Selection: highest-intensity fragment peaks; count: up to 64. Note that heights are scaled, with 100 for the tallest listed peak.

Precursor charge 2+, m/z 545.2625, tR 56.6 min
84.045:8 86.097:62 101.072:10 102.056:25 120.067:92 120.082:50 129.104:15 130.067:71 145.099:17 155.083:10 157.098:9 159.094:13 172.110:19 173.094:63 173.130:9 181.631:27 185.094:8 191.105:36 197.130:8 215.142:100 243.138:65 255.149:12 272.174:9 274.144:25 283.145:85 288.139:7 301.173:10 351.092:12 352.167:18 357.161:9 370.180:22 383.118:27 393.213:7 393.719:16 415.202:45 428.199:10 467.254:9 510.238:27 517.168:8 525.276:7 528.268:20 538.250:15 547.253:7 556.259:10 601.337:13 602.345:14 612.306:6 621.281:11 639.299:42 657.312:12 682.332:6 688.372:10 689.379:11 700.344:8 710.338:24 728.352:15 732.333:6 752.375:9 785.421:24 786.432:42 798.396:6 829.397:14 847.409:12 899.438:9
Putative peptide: LEPGQSWTAT, 99%
Chemical formula: C48H72N12O17 | Intensity explained: 49% | Cleavages seen: 6 of 9 | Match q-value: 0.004 | Peptide ends: one end was not made by the enzyme
Peak identities: 215.142 a2+; 120.067 y1+; 283.145 internal PGQ; 243.138 b2+; 173.094 y2-H2O+; 86.097 imm(L/I); 191.105 y2+; 274.144 y3-H2O+; 102.056 y1-H2O+; 370.180 internal PGQS; 829.397 y8-H2O+; 159.094 imm(W); 847.409 y8+; 657.312 internal PGQSWT; 101.072 imm(Q); 556.259 internal PGQSW; 899.438 b8+; 84.045 imm(E-H2O); 547.253 y5-H2O+; 525.276 b5+; 798.396 b7+; 732.333 y7-H2O+; 612.306 b6+

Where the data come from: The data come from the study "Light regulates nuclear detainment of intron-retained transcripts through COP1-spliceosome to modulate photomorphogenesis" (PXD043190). Source organism: Arabidopsis thaliana. The sample: genotype: DCS2 overexpression (YFP tag); treatment: immunoprecipitation bait DCS2 (YFP tag). Cleavage enzyme: trypsin. Precursors were fragmented using HCD; instrument: Orbitrap Fusion.